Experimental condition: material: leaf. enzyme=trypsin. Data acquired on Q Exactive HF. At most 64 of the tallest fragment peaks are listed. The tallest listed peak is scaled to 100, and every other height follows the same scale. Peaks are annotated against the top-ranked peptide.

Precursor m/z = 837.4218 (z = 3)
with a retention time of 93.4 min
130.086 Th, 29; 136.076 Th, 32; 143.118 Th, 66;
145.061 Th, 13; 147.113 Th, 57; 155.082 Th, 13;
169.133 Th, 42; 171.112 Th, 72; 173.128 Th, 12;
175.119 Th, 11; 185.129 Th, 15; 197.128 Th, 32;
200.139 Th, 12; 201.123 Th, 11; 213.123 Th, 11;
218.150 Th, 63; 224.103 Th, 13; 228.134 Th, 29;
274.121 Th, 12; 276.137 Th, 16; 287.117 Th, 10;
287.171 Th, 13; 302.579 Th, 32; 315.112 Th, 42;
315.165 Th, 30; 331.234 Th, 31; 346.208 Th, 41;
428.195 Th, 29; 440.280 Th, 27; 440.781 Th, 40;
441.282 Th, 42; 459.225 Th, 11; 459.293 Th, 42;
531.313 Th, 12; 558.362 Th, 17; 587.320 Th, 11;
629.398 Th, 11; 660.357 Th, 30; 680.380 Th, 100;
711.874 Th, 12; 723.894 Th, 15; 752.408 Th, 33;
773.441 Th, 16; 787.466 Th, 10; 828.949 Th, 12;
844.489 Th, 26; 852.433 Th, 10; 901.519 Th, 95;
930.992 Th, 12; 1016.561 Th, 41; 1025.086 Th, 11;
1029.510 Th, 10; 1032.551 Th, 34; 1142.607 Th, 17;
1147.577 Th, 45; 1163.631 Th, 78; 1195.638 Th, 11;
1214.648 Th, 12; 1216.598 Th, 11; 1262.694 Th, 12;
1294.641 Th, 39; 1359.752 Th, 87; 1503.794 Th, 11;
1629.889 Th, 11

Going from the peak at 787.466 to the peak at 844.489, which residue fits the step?
Between the peaks lies a gap of 57.023, matching glycine (G), for which the residue mass is 57.021.

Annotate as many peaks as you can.
130.086 y1-NH3, 147.113 y1, 200.139 y2-H2O, 201.123 y2-NH3, 218.150 y2, 228.134 a3, 315.112 int PGC(cam), 346.208 y4, 428.195 int PGC(cam)L, 459.293 y5, 558.362 y6, 629.398 y7, 711.874 y15(2+), 787.466 y9, 844.489 y10, 901.519 y11, 1032.551 y12, 1147.577 y13, 1216.598 b11, 1294.641 y14

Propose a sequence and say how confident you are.
TGPGC(cam)LIELM(ox)KFDMGGSAAVLGAAK
Confidence: 0.98
Looks chimeric with: GLGSPVFDKLEAELAK (2+), giving 171.112 b2, 315.165 b4, 331.234 y3, 531.313 y5, 660.357 y6, 773.441 y7, 1016.561 y9, 1163.631 y10, 1214.648 b12, 1262.694 y11, 1359.752 y12